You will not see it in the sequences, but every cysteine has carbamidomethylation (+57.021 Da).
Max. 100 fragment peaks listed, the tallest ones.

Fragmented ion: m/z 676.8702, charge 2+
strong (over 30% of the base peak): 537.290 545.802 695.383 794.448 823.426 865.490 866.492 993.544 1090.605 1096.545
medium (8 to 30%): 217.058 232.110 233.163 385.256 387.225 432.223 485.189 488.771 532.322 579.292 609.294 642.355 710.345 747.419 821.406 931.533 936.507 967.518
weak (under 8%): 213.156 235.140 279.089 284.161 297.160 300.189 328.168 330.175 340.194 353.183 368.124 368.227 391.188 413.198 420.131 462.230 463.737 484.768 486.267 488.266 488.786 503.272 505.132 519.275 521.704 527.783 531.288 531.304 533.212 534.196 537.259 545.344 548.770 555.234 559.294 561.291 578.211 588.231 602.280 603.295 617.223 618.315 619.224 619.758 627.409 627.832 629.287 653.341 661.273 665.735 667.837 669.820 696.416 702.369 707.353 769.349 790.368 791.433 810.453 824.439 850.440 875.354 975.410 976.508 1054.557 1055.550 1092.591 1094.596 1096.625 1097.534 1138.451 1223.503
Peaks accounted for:
385.256 y3 +PIR
532.322 y4 +F
695.383 y5 +Y
794.448 y6 +V
865.490 y7 +A
993.544 y8 +Q
1090.605 y9 +P
545.802 y9^2
559.294 b5
821.406 b7 +VY
368.227 y3-NH3
976.508 y8-NH3
488.771 y8-NH3^2
537.290 y9-NH3^2
235.140 a2
531.288 a5
462.230 int. QAVY
866.492 y7 isotope
Plausible peptides:
1) VYPQAVYFPIR [near certain, 99%]
Molecular formula: C67H97N15O15; Theoretical neutral mass: 1351.7289 Da; Matched intensity: 48%; Cleavages seen: 7 of 10; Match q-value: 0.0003; Neutral mass: 1351.726 Da; Order not fixed by the main ion series: V1-Y2, P9-R11

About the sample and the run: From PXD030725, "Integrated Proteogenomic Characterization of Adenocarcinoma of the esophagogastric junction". The specimen is from Homo sapiens. Sample conditions: material: esophagogastric junction tissue. Proteins were subjected to digestion with trypsin. Source instrument: autoflex.